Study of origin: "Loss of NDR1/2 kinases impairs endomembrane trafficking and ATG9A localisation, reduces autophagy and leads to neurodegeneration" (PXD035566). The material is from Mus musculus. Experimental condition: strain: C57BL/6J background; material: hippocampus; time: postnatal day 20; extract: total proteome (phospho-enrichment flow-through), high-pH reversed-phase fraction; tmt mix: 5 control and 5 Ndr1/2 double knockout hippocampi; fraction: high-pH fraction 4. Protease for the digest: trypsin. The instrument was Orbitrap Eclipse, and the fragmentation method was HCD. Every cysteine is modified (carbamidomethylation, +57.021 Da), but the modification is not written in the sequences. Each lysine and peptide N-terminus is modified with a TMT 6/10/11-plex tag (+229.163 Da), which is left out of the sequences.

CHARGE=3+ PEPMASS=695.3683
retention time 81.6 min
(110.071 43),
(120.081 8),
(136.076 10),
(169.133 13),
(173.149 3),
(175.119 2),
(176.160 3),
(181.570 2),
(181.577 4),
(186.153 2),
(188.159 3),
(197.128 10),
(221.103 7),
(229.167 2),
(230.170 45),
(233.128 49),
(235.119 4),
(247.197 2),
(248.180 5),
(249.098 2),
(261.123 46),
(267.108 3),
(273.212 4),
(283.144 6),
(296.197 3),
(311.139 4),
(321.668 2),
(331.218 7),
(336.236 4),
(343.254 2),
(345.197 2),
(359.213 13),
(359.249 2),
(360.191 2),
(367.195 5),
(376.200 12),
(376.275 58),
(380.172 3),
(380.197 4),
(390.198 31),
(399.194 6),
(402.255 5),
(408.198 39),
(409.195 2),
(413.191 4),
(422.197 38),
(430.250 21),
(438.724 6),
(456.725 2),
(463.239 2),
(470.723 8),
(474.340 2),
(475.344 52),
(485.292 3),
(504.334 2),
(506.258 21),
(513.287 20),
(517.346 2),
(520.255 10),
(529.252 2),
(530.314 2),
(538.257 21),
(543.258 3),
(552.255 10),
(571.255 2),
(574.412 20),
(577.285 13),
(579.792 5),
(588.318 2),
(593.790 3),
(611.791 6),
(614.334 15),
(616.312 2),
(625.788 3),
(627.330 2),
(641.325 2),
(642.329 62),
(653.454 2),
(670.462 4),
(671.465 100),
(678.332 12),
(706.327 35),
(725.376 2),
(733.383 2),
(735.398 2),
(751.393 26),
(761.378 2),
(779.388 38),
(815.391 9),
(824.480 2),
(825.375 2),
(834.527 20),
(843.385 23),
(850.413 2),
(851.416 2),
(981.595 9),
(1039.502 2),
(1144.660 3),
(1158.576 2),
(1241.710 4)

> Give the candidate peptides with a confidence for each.
1) EAM(ox)EHPYFYPVVK [0.99]

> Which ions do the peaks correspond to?
671.465 = y4 | 642.329 = b4-CH4SO | 376.275 = y1 | 475.344 = y2 | 233.128 = internal-PY-CO | 261.123 = internal-PY | 230.170 = whole tag | 110.071 = imm. H | 779.388 = b5-CH4SO | 422.197 = b5 2+ | 706.327 = b4 | 843.385 = b5 | 430.250 = b2 | 513.287 = b3-CH4SO | 834.527 = y5 | 574.412 = y3 | 577.285 = b3 | 169.133 = internal-PV-CO | 359.213 = b1 | 678.332 = a4 | 136.076 = imm. Y | 197.128 = internal-PV | 552.255 = b7 2+ | 815.391 = a5 | 981.595 = y6 | 120.081 = imm. F | 470.723 = b6 2+ | 331.218 = a1 | 283.144 = internal-YF-CO | 402.255 = a2 | 311.139 = internal-YF | 235.119 = internal-HP | 336.236 = y4 2+ | 1241.710 = y8 | 413.191 = b5-H2O 2+ | 1144.660 = y7 | 625.788 = b8 2+ | 296.197 = internal-PVV | 267.108 = internal-EH | 249.098 = internal-EH-H2O | 360.191 = internal-YPV | 1039.502 = b7-CH4SO | 571.255 = internal-PYFY | 825.375 = b5-H2O | 653.454 = y4-H2O | 359.249 = y1-NH3